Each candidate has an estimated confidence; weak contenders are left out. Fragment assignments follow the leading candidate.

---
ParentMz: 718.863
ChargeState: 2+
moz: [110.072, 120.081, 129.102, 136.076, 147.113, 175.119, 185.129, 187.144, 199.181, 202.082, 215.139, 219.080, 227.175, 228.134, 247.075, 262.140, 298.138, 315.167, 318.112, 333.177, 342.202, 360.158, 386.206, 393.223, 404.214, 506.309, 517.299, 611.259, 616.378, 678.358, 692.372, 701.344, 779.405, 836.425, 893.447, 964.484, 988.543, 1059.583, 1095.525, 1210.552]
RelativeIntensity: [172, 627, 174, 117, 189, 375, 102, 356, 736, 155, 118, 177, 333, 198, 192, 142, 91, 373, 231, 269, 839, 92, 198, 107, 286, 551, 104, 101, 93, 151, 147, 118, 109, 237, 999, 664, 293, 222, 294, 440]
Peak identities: 120.081 is immonium F, 175.119 is y1, 185.129 is internal-IA, 199.181 is a2, 219.080 is internal-DM-CO, 227.175 is b2, 247.075 is internal-DM, 318.112 is internal-DMA, 342.202 is b3, 360.158 is internal-LDM, 393.223 is y3, 506.309 is y4, 678.358 is y6, 779.405 is y7, 836.425 is y8, 893.447 is y9, 964.484 is y10, 1095.525 is y11, 1210.552 is y12
Best match: LLDMAGGTGDIAFR
Match confidence: 99%
Also possible: n/a
Molecular formula: C62H101N17O20S
Calculated monoisotopic mass: 1435.7129 Da
Intensity explained: 65%
Cleavages seen: 10 of 13
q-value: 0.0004

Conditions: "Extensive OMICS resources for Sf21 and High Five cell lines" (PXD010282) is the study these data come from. The study covers Spodoptera frugiperda and Trichoplusia ni. Sample details: strain: Sf21; material: cells; extract: tryptic peptides, high pH reversed-phase prefractionated; method: MaxQuant Andromeda peak list, HCD FTMS. The protease used was trypsin. The peak lists were processed by MaxQuant, which moves fragments of known charge to their 1+ m/z.